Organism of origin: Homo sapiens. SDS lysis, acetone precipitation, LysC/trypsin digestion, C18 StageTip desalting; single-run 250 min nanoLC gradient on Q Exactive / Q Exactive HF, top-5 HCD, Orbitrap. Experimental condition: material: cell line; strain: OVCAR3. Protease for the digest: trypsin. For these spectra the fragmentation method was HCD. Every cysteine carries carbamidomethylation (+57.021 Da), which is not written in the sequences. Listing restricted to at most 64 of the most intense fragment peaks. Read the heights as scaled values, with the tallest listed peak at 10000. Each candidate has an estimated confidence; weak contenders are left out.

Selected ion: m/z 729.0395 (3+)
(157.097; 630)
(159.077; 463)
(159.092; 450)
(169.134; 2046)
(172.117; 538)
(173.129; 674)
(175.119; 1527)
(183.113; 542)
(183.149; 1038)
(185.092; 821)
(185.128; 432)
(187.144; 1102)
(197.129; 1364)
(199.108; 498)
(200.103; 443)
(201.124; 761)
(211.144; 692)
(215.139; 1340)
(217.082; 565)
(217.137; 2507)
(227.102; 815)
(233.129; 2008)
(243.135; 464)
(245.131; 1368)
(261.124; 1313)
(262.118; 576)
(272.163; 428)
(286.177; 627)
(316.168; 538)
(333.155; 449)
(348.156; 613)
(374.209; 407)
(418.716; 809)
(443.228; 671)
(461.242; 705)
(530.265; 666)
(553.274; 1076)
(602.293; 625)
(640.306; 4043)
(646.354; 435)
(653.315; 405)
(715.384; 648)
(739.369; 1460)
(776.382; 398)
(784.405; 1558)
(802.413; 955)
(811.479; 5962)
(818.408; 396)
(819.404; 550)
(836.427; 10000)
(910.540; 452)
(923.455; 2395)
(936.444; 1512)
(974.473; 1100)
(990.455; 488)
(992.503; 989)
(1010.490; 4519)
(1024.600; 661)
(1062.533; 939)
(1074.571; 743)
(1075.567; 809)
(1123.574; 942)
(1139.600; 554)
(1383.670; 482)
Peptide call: MLAQSALSPYLSSPVSSYQR
Match confidence: 0.99
Calculated monoisotopic mass: 2184.0885 Da
Mass error: +3.7 ppm
Intensity explained: 66%
Organism: Homo sapiens
Fragment matches: 175.12 (y1) | 553.27 (y4) | 640.31 (y5) | 739.37 (y6) | 836.43 (y7) | 418.72 (y7^2) | 923.46 (y8) | 1010.49 (y9) | 1123.57 (y10) | 245.13 (b2) | 316.17 (b3) | 602.29 (b6) | 715.38 (b7) | 802.41 (b8) | 1062.53 (b10) | 818.41 (y7-H2O) | 819.40 (y7-NH3) | 784.41 (b8-H2O) | 217.14 (a2) | 157.10 (internal SP-CO) | 159.08 (internal SA) | 169.13 (internal PV-CO) | 173.13 (internal LS-CO) | 183.11 (internal LS-H2O) | 185.09 (internal SP) | 185.13 (internal LA) | 197.13 (internal PV) | 200.10 (internal AQ) | 201.12 (internal LS) | 233.13 (internal PY-CO) | 261.12 (internal PY) | 272.16 (internal SAL) | 348.16 (internal SPY) | 374.21 (internal PYL) | 461.24 (internal LSPY)